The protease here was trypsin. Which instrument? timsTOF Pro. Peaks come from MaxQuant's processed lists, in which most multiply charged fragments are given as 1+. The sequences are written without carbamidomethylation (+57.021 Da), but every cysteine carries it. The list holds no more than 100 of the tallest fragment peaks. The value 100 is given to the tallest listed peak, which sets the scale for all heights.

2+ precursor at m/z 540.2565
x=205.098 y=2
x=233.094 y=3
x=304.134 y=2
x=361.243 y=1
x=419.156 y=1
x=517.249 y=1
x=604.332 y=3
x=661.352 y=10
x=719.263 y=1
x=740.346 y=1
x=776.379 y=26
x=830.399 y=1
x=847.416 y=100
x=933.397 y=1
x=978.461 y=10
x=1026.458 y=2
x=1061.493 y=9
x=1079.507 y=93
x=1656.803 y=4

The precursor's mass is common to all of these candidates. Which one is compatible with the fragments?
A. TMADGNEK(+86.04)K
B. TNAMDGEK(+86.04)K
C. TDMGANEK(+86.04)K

A, which is TMADGNEK(+86.04)K. b and y ion matches: 11 for A, 4 for B and 5 for C.

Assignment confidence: 90%
Peak annotations:
847.416 y7
1079.507 prec
776.379 y6
978.461 y8
661.352 y5
604.332 y4
233.094 b2
205.098 a2
304.134 b3
933.397 b8
830.399 y7-NH3
419.156 b4
361.243 y2
719.263 b7